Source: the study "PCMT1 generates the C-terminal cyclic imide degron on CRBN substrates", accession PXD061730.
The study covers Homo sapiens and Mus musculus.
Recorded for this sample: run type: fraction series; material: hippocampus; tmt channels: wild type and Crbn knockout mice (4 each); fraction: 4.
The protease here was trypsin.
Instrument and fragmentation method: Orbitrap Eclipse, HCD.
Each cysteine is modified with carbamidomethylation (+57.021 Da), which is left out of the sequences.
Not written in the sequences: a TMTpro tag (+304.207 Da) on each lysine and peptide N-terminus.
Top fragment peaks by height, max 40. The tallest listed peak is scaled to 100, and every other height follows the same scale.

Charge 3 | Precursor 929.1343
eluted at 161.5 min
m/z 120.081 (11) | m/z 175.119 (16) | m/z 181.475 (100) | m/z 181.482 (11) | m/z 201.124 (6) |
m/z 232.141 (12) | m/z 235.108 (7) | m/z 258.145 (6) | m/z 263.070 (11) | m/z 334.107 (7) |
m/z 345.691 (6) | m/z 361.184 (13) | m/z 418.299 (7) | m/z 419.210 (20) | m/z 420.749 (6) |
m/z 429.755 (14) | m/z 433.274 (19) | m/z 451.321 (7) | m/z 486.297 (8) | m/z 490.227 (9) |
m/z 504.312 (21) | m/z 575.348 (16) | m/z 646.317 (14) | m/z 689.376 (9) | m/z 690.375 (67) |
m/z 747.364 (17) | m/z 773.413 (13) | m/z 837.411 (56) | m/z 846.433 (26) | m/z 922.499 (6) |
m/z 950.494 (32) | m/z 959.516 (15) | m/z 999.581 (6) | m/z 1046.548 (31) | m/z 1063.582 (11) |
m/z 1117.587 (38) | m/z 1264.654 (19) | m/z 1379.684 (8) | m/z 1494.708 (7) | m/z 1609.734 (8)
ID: QAADM[Oxidation]ILLDDN[Deamidated]FASIVTGVEEGR, probability 99%
Modified residues: oxidation on M5 and deamidation on N11 | Calculated mass: 2784.3812 Da | Explained intensity: 74% | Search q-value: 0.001
Matched peaks: 120.081 [immonium F], 175.119 [y1], 201.124 [int SI], 232.141 [y2], 258.145 [int VTG], 263.070 [int DM[Oxidation]], 334.107 [int ADM[Oxidation]], 361.184 [y3], 433.274 [b1], 486.297 [b2-H2O], 490.227 [y4], 504.312 [b2], 575.348 [b3], 646.317 [y6], 690.375 [b4], 747.364 [y7], 773.413 [b5-CH4SO], 837.411 [b5], 846.433 [y8], 922.499 [a6], 950.494 [b6], 959.516 [y9], 999.581 [b7-CH4SO], 1046.548 [y10], 1063.582 [b7], 1117.587 [y11], 1264.654 [y12], 1379.684 [y13], 1494.708 [y14], 1609.734 [y15]